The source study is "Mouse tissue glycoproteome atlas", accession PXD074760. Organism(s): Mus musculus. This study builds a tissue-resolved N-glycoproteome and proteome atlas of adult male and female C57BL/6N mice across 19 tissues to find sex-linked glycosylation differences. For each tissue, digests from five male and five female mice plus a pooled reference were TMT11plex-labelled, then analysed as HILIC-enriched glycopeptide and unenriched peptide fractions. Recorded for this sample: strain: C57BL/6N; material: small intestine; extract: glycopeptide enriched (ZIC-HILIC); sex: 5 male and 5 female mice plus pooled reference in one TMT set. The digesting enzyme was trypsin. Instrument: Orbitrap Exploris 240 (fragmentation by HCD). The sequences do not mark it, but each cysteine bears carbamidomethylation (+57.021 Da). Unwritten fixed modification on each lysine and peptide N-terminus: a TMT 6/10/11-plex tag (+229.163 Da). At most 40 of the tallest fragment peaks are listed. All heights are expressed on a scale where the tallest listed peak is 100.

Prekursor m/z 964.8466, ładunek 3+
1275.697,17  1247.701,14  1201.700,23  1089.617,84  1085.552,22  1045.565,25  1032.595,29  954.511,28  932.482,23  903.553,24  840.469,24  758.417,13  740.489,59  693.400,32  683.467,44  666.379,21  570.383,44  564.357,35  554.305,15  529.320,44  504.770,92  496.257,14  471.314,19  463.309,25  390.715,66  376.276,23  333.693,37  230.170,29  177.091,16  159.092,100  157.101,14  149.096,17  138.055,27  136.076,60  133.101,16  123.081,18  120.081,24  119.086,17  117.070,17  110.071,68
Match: GALVLGYEGWLAGYQMNFETSK - 99%
Mods: only the fixed ones
Precursor error: +8.5 ppm
Matched intensity: 56%
Cleavages seen: 15 of 21
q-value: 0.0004
Source protein: Non-selective voltage-gated ion channel VDAC1 (Vdac1, Q60932)
Marked peaks: F immonium at 120.081, Y immonium at 136.076, W immonium at 159.092, tag ion at 230.170, y_1 at 376.276, y_2 at 463.309, b_3 at 471.314, y_3 at 564.357, b_4 at 570.383, b_5 at 683.467, y_4 at 693.400, b_6 at 740.489, y_5 at 840.469, b_7 at 903.553, y_6 at 954.511, b_8 at 1032.595, y_7 at 1085.552, b_9 at 1089.617, a_10 at 1247.701, b_10 at 1275.697